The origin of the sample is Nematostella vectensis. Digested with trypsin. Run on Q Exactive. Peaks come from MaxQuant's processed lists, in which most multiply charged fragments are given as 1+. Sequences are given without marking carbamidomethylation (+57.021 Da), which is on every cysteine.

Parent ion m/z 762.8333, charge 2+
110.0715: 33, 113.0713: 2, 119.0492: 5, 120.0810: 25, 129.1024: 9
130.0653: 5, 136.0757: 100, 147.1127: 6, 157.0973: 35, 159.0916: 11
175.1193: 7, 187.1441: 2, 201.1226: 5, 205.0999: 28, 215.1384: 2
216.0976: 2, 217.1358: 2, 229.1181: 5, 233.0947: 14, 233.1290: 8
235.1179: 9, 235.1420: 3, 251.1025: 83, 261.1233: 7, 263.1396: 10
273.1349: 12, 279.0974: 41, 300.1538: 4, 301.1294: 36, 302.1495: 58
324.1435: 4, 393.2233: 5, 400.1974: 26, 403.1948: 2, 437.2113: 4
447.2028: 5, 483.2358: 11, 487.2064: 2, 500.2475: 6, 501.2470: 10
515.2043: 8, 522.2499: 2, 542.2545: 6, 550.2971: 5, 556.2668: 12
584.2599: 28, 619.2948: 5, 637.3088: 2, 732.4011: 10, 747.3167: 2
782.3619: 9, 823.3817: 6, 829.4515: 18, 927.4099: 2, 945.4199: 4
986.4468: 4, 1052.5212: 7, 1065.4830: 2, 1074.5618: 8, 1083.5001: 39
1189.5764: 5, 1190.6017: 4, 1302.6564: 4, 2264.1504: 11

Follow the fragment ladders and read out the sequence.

A precursor at m/z 762.8333 with charge 2+ means a neutral mass of 1523.652 Da.

y series, C-terminal end first, starting from the mass of water plus a proton (19.018):
y1 205.0999: +186.0821 = W
y2 302.1495: +97.0496 = P
y3 403.1948: +101.0453 = T
y4 500.2475: +97.0527 = P
y5 637.3088: +137.0613 = H
y6 823.3817: +186.0729 = W
y7 986.4468: +163.0651 = Y
y8 1083.5001: +97.0533 = P
Mass difference, last y ion to MH+: 441.16 = a gap, left open

Partial sequence: {441.16}PYWHPTPW.

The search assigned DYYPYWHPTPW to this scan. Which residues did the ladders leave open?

441.16: DYY, 441.154 by calculation
Its calculated mass is 1523.651 Da, and the precursor gives 1523.652.

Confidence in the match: 99%
Fragment matches: immonium H = 110.0715 | immonium Y = 136.0757 | immonium W = 159.0916 | y(1) = 205.0999 | internal YP-CO = 233.1290 | internal HP = 235.1179 | a(2) = 251.1025 | internal YP = 261.1233 | b(2) = 279.0974 | y(2) = 302.1495 | internal WH = 324.1435 | y(3) = 403.1948 | internal PYW = 447.2028 | internal YWH = 487.2064 | y(4) = 500.2475 | y(8)^2 = 542.2545 | internal PYWH = 584.2599 | y(5)-H2O = 619.2948 | y(5) = 637.3088 | internal PYWHPT = 782.3619 | y(6) = 823.3817 | y(7) = 986.4468 | y(8)-H2O = 1065.4830 | y(8) = 1083.5001